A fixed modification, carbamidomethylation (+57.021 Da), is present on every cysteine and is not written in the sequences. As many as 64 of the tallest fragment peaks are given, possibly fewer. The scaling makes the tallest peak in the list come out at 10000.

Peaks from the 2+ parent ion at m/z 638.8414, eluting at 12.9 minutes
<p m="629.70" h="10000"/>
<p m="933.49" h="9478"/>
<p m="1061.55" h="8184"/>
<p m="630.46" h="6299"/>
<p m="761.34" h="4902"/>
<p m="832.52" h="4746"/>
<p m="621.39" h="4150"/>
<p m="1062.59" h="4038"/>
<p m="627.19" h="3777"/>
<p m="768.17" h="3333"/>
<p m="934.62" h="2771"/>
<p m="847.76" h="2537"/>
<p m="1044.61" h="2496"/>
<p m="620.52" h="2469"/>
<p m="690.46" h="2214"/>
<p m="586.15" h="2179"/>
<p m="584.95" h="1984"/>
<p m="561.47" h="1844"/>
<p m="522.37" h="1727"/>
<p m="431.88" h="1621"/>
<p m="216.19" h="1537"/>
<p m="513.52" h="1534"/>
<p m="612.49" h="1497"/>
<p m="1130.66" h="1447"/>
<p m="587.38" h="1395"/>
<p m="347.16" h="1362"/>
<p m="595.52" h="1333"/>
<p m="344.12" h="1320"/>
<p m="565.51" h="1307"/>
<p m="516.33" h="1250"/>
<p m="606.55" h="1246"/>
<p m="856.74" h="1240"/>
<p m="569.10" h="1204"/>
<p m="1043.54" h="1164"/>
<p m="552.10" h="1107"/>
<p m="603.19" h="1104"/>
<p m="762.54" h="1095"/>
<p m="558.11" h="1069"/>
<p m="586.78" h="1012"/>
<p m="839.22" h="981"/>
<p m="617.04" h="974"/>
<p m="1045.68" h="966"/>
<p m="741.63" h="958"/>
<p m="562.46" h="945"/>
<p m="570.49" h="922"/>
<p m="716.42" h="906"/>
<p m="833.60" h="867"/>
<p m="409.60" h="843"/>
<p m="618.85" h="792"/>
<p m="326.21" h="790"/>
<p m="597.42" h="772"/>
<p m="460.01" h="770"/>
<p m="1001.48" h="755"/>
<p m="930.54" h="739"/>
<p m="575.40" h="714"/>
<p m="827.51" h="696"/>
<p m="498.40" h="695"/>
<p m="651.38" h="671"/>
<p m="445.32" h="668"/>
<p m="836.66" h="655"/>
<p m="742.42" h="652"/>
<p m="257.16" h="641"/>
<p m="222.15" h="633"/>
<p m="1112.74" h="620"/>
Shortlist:
#1 SKQTAAETLAQ[Deamidated]K (high, 98%)
Explained intensity: 53%; Cleavages seen: 10 of 11; Protein match: Pyruvate dehydrogenase E1 component subunit alpha (pdhA, P60089); Protein positions: 213-224; Taxon: Staphylococcus aureus; Residues whose order the peaks leave open: T8-L9
What each peak is: {"216.19": "b2", "326.21": "b3-H2O", "344.12": "b3", "347.16": "y3", "445.32": "b4", "498.40": "b5-H2O", "516.33": "b5", "561.47": "y5", "595.52": "y11^2", "629.70": "parent-H2O^2", "690.46": "y6", "716.42": "b7", "761.34": "y7", "832.52": "y8", "833.60": "y8 isotope", "930.54": "b9", "933.49": "y9", "934.62": "y9 isotope", "1001.48": "b10", "1044.61": "y10-NH3", "1045.68": "y10-NH3 isotope", "1061.55": "y10", "1062.59": "y10 isotope", "1112.74": "b11-H2O", "1130.66": "b11"}

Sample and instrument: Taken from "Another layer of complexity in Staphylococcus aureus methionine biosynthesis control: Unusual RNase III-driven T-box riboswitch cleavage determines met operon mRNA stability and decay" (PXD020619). The sample is from Staphylococcus aureus subsp. aureus str. Newman. Conditions of this sample: strain: Newman; material: cells; medium: chemically defined medium without methionine; treatment: methionine addition after methionine deprivation; dose: 10 mM methionine; time: 60 min after methionine addition; method: Orbitrap Elite, label-free. Proteolytic enzyme: trypsin. Acquired with CID fragmentation. Fragment m/z values are accurate only to about 0.5.